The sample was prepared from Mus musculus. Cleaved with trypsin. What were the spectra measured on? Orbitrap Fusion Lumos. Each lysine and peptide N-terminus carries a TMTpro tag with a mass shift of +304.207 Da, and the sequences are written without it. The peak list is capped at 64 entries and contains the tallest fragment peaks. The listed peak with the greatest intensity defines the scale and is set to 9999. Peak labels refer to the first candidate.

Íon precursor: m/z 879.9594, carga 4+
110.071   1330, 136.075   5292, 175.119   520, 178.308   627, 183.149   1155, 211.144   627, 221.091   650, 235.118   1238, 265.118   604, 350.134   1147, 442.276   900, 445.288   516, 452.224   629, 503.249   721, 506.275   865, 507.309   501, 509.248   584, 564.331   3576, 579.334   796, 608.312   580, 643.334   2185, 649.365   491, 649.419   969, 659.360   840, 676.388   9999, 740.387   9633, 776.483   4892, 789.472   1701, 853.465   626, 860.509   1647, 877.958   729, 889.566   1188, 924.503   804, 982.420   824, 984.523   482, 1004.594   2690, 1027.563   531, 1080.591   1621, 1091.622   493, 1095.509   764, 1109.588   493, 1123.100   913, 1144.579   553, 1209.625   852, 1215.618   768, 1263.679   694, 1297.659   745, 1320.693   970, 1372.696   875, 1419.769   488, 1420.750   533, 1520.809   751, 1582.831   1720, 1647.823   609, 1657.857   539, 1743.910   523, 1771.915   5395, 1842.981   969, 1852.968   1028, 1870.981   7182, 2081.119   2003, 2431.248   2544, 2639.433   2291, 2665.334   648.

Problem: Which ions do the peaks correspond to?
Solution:
mz,ion
110.071,immonium H
136.075,immonium Y
175.119,y(1)
183.149,internal-PI-CO
211.144,internal-PI
221.091,internal-GY
235.118,internal-PH
350.134,internal-YEG
442.276,y(4)-CH4SO
452.224,internal-VTHN
503.249,internal-PIYE
506.275,y(4)
507.309,b(2)
564.331,b(3)
579.334,y(5)-CH4SO
643.334,y(5)
676.388,y(6)-CH4SO
740.387,y(6)
776.483,b(5)
789.472,y(7)-CH4SO
853.465,y(7)
860.509,y(8)-CH4SO
889.566,b(6)
924.503,y(8)
984.523,b(17)^2+
1004.594,b(7)
1080.591,y(10)-CH4SO
1091.622,b(8)
1215.618,b(21)^2+
1263.679,b(10)
1320.693,b(11)
1372.696,y(12)-CH4SO
1419.769,b(12)
1520.809,b(13)
1582.831,y(14)-CH4SO
1657.857,b(14)
1743.910,a(15)
1771.915,b(15)
1842.981,a(16)
1852.968,b(16)-H2O
1870.981,b(16)
2081.119,b(18)

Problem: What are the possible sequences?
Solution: TTGIVLDSGDGVTHNVPIYEGYALPHAIM[+15.9949]R, 99%

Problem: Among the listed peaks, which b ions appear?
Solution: b2, b3, b5, b6, b7, b8, b10, b11, b12, b13, b14, b15, b16, b17, b18 and b21.